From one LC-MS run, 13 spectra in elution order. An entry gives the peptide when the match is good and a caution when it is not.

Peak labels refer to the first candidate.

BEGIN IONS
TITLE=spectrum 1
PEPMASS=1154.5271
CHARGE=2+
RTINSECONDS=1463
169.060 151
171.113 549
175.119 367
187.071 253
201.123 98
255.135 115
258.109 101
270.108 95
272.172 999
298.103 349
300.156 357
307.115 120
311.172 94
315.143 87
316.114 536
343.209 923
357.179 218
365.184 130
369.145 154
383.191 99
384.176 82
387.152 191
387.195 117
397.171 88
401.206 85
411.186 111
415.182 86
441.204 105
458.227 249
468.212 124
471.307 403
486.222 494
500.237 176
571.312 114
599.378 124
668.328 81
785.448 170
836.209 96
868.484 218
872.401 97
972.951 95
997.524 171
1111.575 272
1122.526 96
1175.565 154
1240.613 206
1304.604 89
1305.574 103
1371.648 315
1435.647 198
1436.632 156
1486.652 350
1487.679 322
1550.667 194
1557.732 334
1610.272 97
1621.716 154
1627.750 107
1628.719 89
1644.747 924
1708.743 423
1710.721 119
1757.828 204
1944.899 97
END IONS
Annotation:
internal-EG-H2O	169.060
b2	171.113
y1	175.119
internal-EG	187.071
internal-IS	201.123
y2	272.172
internal-EGE-H2O	298.103
b3	300.156
internal-WQ	315.143
internal-EGE	316.114
y3	343.209
b4	357.179
internal-EISA	401.206
internal-VEGE	415.182
a5	458.227
b5-H2O	468.212
y4	471.307
b5	486.222
b7-H2O	668.328
y6	785.448
y7-CH4SO	868.484
b9	872.401
y8-CH4SO	997.524
y9	1175.565
y10-CH4SO	1240.613
y10	1304.604
y11-CH4SO	1371.648
y11	1435.647
y12	1550.667
y13	1621.716
y14-CH4SO	1644.747
y14	1708.743
y15-CH4SO	1757.828
ID: AVEGEISADMENEM[+15.9949]WQKAPR as its M+1 isotope, probability 99%

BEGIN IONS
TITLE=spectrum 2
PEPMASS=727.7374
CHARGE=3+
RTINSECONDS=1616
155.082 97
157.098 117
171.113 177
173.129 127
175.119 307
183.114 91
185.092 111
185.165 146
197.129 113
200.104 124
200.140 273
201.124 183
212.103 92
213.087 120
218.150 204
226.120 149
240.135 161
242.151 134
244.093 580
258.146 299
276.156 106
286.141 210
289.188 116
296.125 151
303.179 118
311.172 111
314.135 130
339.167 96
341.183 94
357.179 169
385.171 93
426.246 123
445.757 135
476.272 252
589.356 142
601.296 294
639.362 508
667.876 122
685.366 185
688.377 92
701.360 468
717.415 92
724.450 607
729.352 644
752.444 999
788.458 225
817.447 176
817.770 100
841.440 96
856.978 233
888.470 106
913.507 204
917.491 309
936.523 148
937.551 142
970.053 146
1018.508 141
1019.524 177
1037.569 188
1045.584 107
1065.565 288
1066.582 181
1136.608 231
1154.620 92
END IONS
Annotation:
y2-H2O	258.146
y2	276.156
internal-PSE-H2O	296.125
b6-H2O 2+	311.172
internal-PSE	314.135
internal-PSEA	385.171
b3	426.246
y4	476.272
y5	589.356
b6	639.362
b13-H2O 2+	688.377
y6	717.415
a7	724.450
b7	752.444
y7	788.458
b17-NH3 2+	888.470
y8	917.491
b9	936.523
a10	1037.569
y9	1045.584
b10	1065.565
b11	1136.608
ID: [+27.9949]-RLQVGGLPSEAKEAQISLEK, probability 70%

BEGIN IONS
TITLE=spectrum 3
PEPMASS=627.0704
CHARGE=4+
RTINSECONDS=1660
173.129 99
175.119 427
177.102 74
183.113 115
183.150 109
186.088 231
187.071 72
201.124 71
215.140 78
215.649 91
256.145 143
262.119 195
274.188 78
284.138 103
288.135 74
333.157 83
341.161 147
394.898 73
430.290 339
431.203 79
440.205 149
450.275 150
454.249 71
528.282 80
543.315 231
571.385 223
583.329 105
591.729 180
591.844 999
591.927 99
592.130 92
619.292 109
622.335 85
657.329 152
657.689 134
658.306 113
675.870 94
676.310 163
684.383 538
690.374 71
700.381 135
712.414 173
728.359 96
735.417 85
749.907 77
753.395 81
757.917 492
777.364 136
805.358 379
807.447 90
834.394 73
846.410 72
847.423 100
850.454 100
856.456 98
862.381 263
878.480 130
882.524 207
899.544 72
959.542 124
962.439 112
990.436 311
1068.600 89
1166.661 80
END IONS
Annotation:
y1	175.119
a2	177.102
internal-GQ	186.088
internal-GE	187.071
y3 2+	215.649
internal-PW-CO	256.145
internal-FN	262.119
y2	274.188
internal-PW	284.138
internal-GQF	333.157
internal-PWG	341.161
y10 3+	394.898
y3	430.290
b4-NH3	431.203
y8 2+	450.275
internal-PWGI	454.249
y9 2+	543.315
y10-NH3 2+	583.329
y10 2+	591.844
b6	619.292
b7-H2O	658.306
y12-NH3 2+	675.870
b7	676.310
y12 2+	684.383
y6-NH3	712.414
y13 2+	757.917
a8	777.364
b8	805.358
y15 2+	850.454
b9	862.381
y8-NH3	882.524
y8	899.544
a10	962.439
b10	990.436
y9-NH3	1068.600
ID: FGSRGNGEGQFNAPWGIAIDRVR as its M+1 isotope, probability 99%

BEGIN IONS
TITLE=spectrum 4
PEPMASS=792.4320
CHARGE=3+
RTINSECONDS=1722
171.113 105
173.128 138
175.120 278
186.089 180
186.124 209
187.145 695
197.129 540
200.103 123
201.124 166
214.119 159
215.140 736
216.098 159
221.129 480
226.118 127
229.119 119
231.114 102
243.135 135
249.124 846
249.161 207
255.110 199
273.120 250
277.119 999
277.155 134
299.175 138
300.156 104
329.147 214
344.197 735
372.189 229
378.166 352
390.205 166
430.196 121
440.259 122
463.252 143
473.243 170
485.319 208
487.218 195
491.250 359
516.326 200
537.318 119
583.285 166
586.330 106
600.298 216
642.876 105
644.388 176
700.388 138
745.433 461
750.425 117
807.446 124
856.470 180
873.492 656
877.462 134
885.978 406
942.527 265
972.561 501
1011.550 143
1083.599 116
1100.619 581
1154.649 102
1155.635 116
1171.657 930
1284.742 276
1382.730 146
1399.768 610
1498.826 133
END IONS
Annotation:
internal-IG	171.113
internal-NV-CO	186.124
a2	187.145
b2-H2O	197.129
internal-AQ	200.103
internal-DI-CO	201.124
internal-NV	214.119
b2	215.140
internal-TN	216.098
internal-TF-CO	221.129
internal-DI	229.119
internal-TF-H2O	231.114
internal-EI	243.135
internal-TF	249.124
internal-GTN-H2O	255.110
internal-GTN	273.120
internal-FE	277.119
internal-AQV	299.175
internal-EIG	300.156
internal-NVD	329.147
b3-H2O	344.197
internal-GTNV	372.189
internal-TFE	378.166
internal-FEI	390.205
internal-TNVD	430.196
a4	463.252
b4-H2O	473.243
b4	491.250
y4	516.326
y10 2+	586.330
y11 2+	642.876
y5	644.388
y12 2+	700.388
y6	745.433
y7-NH3	856.470
y7	873.492
y16-NH3 2+	877.462
y16 2+	885.978
y17 2+	942.527
y8	972.561
y9-NH3	1083.599
y9	1100.619
y10	1171.657
y11	1284.742
y12-NH3	1382.730
y12	1399.768
y13	1498.826
ID: LTFEIGTNVDIAQVQTQNRVK as its M+1 isotope, probability 99%

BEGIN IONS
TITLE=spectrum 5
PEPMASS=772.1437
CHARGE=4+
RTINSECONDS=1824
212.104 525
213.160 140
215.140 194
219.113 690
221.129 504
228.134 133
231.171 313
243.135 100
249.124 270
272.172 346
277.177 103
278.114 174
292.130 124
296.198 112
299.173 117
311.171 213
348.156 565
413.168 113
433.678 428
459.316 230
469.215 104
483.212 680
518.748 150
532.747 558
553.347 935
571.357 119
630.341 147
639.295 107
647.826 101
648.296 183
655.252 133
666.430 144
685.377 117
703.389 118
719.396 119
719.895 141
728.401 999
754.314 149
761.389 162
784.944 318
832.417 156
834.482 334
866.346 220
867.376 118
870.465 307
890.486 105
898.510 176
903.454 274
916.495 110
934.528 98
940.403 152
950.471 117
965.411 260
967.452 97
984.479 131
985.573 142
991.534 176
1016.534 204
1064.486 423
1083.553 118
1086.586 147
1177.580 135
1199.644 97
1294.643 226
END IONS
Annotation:
internal-PVV	296.198
internal-AQV	299.173
y7 3+	311.171
y3	459.316
y10 2+	630.341
y5-H2O	685.377
y5	703.389
y12-H2O 2+	719.396
y12-NH3 2+	719.895
y12 2+	728.401
y13 2+	784.944
y14 2+	834.482
y15 2+	898.510
b8	940.403
y17 2+	991.534
ID: LAYQEDGYYN[+0.9840]AQVIPVVQTLDEDRKR as its M+1 isotope, probability 50%; alternatively LAYQEDGYYNAQVIPVVQTLDEDRKR as its M+2 isotope, probability 35%
Deamidation and a 13C precursor both add about 1 Da.

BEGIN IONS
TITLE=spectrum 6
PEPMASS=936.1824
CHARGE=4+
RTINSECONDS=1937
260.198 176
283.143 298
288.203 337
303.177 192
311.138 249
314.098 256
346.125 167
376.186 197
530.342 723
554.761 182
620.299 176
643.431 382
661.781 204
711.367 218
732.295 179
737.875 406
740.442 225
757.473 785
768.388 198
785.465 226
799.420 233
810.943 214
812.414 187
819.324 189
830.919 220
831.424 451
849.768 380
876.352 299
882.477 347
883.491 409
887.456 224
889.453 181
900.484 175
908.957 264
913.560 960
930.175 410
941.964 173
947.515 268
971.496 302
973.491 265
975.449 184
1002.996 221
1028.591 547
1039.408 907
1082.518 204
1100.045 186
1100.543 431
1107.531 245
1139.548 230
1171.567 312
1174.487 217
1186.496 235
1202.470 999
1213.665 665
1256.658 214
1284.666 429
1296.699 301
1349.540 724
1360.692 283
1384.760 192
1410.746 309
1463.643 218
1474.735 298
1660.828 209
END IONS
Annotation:
internal-YF-CO	283.143
y2	288.203
internal-YF	311.138
internal-SEE	346.125
internal-FID	376.186
y5	530.342
y6	643.431
b6	732.295
y14 2+	737.875
y7-NH3	740.442
y7	757.473
b7	819.324
y15 2+	830.919
y15 2+ isotope	831.424
b8	876.352
y17 2+	908.957
y9	913.560
y18 2+	973.491
y10	1028.591
b9	1039.408
a10	1174.487
b10	1202.470
y12	1213.665
y13-CH4SO	1296.699
b11	1349.540
y13	1360.692
y14-CH4SO	1410.746
y14	1474.735
y15	1660.828
ID: YDQTSHSGYYFIDSEEGVWNM[+15.9949]GQDGVNLGGKIR as its M+3 isotope, probability 99%

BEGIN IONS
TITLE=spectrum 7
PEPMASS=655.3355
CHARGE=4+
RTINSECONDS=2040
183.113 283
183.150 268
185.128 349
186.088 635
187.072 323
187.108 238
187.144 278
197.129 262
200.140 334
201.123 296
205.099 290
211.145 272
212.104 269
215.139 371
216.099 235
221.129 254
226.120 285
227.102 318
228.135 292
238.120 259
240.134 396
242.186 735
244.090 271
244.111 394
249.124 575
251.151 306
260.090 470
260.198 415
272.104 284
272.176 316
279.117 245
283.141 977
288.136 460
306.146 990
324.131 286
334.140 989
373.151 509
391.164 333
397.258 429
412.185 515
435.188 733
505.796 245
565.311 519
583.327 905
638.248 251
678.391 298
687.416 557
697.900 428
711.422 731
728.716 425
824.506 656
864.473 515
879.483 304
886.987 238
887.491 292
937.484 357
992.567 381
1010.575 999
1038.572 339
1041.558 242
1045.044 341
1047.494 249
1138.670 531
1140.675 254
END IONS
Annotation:
b2	187.072
y2-H2O	242.186
y2	260.198
internal-PGQ	283.141
a3	306.146
internal-GEH	324.131
b3	334.140
internal-NEF-H2O	373.151
internal-NEF	391.164
y3	397.258
internal-PGQE	412.185
b4	435.188
y8 2+	505.796
y5-H2O	565.311
y5	583.327
y6	711.422
y18 3+	728.716
y7	824.506
y14 2+	886.987
y14 2+ isotope	887.491
y8-H2O	992.567
y8	1010.575
y9	1138.670
ID: [+27.9949]-TGFTPGQENEFMIKWLKGEHIK, probability 85%

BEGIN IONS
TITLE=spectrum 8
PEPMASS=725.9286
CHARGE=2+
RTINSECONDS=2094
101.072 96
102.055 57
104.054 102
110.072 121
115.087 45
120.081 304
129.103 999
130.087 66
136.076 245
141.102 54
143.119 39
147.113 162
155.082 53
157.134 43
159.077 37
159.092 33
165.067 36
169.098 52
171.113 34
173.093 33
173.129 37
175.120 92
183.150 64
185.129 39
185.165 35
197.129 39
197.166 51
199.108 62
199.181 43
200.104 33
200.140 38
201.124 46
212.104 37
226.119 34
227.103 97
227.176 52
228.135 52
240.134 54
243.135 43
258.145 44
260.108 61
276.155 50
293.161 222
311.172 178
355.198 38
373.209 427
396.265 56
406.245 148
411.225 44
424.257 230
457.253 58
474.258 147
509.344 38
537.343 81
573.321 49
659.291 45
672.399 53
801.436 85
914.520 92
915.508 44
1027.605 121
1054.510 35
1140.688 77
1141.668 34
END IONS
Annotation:
immonium E	102.055
y1-H2O	129.103
y1-NH3	130.087
y1	147.113
a2	155.082
b2-H2O	165.067
y2-H2O	258.145
y2	276.155
b3-H2O	293.161
b3	311.172
y3-H2O	355.198
y3	373.209
b4-H2O	406.245
b4	424.257
y4	474.258
a5	509.344
b5	537.343
y5	573.321
y6	672.399
y7	801.436
y8	914.520
y9	1027.605
y10	1140.688
ID: [+27.9949]-PGKILLEVVTPEK, probability 70%; alternatively PGK[+27.9949]ILLEVVTPEK, probability 20%
The peaks do not settle the modification site.

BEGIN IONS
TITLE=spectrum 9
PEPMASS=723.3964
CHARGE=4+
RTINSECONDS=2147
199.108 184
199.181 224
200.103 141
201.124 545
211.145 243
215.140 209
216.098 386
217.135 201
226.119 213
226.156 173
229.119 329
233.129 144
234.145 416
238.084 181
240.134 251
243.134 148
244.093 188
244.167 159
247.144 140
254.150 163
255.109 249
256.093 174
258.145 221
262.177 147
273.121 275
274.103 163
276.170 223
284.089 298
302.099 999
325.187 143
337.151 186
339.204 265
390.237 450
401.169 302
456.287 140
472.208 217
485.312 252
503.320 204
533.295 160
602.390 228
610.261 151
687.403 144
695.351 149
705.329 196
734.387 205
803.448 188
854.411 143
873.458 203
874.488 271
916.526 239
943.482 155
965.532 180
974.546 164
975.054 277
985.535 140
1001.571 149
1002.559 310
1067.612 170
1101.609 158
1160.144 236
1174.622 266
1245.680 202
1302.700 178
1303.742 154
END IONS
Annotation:
y2	234.145
internal-TVG-H2O	240.134
internal-GQS-H2O	255.109
internal-TVG	258.145
internal-GQS	273.121
a3	274.103
b3-H2O	284.089
b3	302.099
y4	390.237
b4	401.169
b5	472.208
y5-H2O	485.312
y5	503.320
y6	602.390
y16 2+	874.488
y18-H2O 2+	965.532
y18 2+	974.546
y18 2+ isotope	975.054
y9-NH3	985.535
y9	1002.559
y20 2+	1067.612
y22 2+	1160.144
y11	1174.622
y12	1302.700
ID: DGEVAVGQSVTVGIFKKGDWVDVIGVSK as its M+1 isotope, probability 99%

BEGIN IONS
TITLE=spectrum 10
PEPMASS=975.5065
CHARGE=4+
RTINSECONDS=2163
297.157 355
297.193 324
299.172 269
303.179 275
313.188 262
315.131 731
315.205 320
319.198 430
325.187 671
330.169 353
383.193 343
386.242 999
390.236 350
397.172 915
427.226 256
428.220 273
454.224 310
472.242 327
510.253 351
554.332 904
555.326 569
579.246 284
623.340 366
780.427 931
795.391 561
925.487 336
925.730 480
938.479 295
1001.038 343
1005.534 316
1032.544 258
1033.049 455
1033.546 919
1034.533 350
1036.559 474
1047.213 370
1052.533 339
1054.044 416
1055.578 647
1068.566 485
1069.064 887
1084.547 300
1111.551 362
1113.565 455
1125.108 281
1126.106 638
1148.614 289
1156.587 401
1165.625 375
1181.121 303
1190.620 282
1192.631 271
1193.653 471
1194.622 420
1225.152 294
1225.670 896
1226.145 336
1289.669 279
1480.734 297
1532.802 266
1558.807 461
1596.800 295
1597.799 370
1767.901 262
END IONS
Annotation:
b3	297.157
y4	386.242
y6	554.332
b6-NH3	579.246
y8	780.427
y36 4+	925.487
y36 4+ isotope	925.730
y20 2+	1054.044
y11	1111.551
ID: QAPPSDLLGDLSGLQADLPKDLTPKDTPSM[+15.9949]PEPAPAAK as its M+1 isotope, probability 55%

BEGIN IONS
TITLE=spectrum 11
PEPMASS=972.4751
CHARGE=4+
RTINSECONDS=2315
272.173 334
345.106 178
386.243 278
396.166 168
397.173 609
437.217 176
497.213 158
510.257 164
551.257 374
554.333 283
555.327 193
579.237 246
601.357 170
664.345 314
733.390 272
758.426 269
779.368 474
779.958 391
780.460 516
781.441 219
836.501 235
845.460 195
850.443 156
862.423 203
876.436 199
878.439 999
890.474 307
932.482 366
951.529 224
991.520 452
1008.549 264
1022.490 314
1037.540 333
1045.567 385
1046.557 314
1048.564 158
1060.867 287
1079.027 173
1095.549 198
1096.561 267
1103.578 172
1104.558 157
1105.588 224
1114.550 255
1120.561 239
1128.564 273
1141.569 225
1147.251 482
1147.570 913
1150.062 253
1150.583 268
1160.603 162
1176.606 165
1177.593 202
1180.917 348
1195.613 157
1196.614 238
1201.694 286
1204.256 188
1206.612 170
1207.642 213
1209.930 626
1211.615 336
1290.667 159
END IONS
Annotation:
y7	733.390
y8	862.423
y15 2+	876.436
y17 2+	1022.490
y18 2+	1079.027
y10	1104.558
y19 2+	1114.550
y30 3+	1128.564
y20-NH3 2+	1141.569
y31 3+	1147.570
y20 2+	1150.062
y21 2+	1206.612
ID: GTVSTGSDAQLDRN[+0.9840]ALAALYEETFRNLEEGTITEGR as its M+1 isotope, probability 55%; alternatively GTVSTGSDAQLDRNALAALYEETFRNLEEGTITEGR as its M+2 isotope, probability 20%; alternatively GTVSTGSDAQ[+0.9840]LDRNALAALYEETFRNLEEGTITEGR as its M+1 isotope, probability 15%
Deamidation and a 13C precursor both add about 1 Da.

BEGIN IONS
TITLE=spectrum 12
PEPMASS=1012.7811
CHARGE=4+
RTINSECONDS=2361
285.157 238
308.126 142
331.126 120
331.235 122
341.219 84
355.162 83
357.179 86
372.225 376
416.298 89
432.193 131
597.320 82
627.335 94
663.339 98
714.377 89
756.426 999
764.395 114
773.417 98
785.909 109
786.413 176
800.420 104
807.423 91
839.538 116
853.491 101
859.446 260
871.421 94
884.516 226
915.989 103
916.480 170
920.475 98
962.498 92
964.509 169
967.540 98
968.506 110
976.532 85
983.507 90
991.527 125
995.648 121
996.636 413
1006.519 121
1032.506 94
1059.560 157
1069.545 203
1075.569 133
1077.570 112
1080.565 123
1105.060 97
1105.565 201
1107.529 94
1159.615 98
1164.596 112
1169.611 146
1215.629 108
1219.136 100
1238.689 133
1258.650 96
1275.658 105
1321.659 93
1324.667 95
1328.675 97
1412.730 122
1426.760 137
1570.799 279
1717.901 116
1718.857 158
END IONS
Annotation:
b3	285.157
internal-SGY	308.126
internal-GSGE	331.126
y3	331.235
internal-DQL	357.179
b4	432.193
y8	756.426
y16 2+	785.909
y16 2+ isotope	786.413
y17 2+	859.446
y9	884.516
y18 2+	915.989
b16 2+	920.475
y21 2+	1069.545
y22 2+	1105.060
y22 2+ isotope	1105.565
y24 2+	1219.136
y25 2+	1275.658
y14	1426.760
y16	1570.799
y17	1717.901
ID: GNIM[+15.9949]VDLNNERLLIN[+0.9840]LASGYLFGSGEDQLKPAGAEALK, probability 40%; alternatively GNIM[+15.9949]VDLNNERLLINLASGYLFGSGEDQLKPAGAEALK as its M+1 isotope, probability 30%; alternatively GNIM[+15.9949]VDLN[+0.9840]NERLLINLASGYLFGSGEDQLKPAGAEALK, probability 5%; alternatively GNIM[+15.9949]VDLNN[+0.9840]ERLLINLASGYLFGSGEDQLKPAGAEALK, probability 5%

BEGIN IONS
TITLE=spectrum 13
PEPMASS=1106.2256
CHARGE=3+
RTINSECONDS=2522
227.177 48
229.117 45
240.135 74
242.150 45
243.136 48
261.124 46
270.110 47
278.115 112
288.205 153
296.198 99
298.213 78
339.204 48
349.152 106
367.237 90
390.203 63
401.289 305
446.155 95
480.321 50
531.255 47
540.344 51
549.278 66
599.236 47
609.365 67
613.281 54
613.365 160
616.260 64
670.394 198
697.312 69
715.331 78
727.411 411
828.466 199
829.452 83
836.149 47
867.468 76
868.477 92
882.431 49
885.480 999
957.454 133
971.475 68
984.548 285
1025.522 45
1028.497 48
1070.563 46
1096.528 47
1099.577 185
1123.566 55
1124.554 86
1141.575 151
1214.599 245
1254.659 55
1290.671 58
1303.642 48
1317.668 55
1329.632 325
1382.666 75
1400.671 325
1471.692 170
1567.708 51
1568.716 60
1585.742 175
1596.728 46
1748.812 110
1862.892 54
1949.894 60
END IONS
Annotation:
internal-LL	227.177
internal-DL	229.117
b3-H2O	240.135
internal-LE	243.136
internal-GPD	270.110
internal-YN	278.115
y2	288.205
internal-LAL	298.213
internal-YNA	349.152
y3	401.289
internal-SEND	446.155
b6-NH3	599.236
y5	613.365
b6	616.260
y6	670.394
b7-H2O	697.312
b7	715.331
y7	727.411
y8	828.466
y9-H2O	867.468
y9-H2O isotope	868.477
y9	885.480
b9	957.454
y10	984.548
y11	1099.577
y22 2+	1123.566
b11-NH3	1124.554
b11	1141.575
y12	1214.599
b12	1254.659
y13	1329.632
y14-H2O	1382.666
y14	1400.671
y15	1471.692
y16-NH3	1568.716
y16	1585.742
y17	1748.812
ID: GLSENDVLELALLSLYNAADDDVGTGGPDLIR as its M+1 isotope, probability 95%

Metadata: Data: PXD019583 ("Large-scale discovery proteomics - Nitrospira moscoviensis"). The biological source of the sample is Nitrospira moscoviensis. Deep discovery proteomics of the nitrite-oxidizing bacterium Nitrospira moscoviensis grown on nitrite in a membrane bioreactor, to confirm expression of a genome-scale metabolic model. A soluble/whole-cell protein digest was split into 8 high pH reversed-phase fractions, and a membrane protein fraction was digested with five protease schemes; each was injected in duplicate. Conditions of this sample: strain: M-1; genome: NZ_CP011801.1; material: cells; medium: NOB mineral salts medium with nitrite; setting: membrane bioreactor, steady state; extract: membrane protein fraction (DDM solubilised). Proteolysis was carried out with trypsin. Source instrument: Q Exactive.